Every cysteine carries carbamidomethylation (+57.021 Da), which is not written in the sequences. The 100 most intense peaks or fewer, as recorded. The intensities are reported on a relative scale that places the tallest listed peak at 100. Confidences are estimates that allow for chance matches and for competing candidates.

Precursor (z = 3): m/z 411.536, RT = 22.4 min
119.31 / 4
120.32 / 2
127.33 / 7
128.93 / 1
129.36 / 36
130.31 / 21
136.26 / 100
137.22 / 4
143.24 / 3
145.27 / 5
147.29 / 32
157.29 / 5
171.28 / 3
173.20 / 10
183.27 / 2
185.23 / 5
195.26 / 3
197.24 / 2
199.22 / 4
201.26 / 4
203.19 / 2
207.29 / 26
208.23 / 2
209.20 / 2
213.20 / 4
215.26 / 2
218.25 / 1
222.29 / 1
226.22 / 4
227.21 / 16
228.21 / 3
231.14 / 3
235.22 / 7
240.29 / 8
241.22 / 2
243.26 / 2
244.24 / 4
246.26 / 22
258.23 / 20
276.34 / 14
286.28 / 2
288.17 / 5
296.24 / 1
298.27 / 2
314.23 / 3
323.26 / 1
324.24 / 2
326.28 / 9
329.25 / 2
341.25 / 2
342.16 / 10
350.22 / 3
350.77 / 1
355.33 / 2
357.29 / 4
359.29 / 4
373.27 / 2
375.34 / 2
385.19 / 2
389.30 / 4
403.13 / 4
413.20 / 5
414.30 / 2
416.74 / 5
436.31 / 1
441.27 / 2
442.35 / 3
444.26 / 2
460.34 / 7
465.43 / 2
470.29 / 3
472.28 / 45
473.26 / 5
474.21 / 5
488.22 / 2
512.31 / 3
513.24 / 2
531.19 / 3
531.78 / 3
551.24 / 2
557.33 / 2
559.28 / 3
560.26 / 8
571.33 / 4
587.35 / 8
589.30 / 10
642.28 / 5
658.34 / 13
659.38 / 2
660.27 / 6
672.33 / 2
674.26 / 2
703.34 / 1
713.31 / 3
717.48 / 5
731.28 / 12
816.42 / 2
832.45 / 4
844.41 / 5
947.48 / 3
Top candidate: IGDDDKEAIEK (99%)
Molecular formula: C51H85N13O22
Explained intensity: 25%
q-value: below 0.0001
From protein: Uncharacterized protein (AB1Y20_014575, A0AB34IES0)
Protein's organism: Prymnesium parvum
Observed mass: 1231.586 Da
Stretches of unproven order: none
Explained peaks: y1-H2O at 129.36, a2 at 143.24, y1 at 147.29, b2 at 171.28, y6 3+ at 240.29, a3 or y2-H2O at 258.23, y2 at 276.34, y6 2+ at 359.29, y3 at 389.30, y4-H2O at 442.35, y4 at 460.34, y10 2+ at 560.26, y5 at 589.30, y6 at 717.48, y7 at 832.45, b8 at 844.41, y8 at 947.48

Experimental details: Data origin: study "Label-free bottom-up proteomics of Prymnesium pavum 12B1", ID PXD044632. The sample analysed here came from Prymnesium parvum. The sample: strain: 12B1; material: lyophilized cell pellet; extract: tryptic peptides (urea/SDS lysate). Digestion of the proteins employed trypsin. The spectra come from Orbitrap Fusion, and fragmentation was by HCD. Fragment m/z values are accurate only to about 0.5.